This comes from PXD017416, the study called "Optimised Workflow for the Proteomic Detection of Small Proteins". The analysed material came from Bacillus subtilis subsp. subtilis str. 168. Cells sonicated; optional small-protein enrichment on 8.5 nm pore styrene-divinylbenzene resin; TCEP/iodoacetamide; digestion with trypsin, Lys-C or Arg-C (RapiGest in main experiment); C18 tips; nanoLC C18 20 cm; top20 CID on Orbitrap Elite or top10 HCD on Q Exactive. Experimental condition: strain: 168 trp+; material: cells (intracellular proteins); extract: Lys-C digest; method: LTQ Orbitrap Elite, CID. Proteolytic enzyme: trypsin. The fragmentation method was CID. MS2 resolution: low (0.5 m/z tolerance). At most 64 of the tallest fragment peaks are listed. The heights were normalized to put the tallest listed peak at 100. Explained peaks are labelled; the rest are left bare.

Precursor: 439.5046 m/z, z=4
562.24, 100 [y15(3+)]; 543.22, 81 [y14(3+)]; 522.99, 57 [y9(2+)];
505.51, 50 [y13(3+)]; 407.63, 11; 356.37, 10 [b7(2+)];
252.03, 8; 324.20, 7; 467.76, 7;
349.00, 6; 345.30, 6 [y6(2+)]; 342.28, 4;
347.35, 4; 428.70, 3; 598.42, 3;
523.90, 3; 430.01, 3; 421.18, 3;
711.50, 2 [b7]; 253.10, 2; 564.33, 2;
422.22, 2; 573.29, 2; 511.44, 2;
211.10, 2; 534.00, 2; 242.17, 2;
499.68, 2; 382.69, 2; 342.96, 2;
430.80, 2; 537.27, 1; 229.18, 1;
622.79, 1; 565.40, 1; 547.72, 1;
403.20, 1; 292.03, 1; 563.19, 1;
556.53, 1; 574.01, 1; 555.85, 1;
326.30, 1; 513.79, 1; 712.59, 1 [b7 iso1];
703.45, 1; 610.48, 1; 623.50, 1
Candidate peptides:
1. AGLIRVTPEELRAMAK, 99%
Formula: C76H135N23O22S
Calculated mass: 1753.9873 Da
Error: +1.1 ppm
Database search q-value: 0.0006
Protein's organism: Bacillus subtilis
Observed mass: 1753.989 Da
Residues whose order the peaks leave open: I4-T7, P8-E10, L11-K16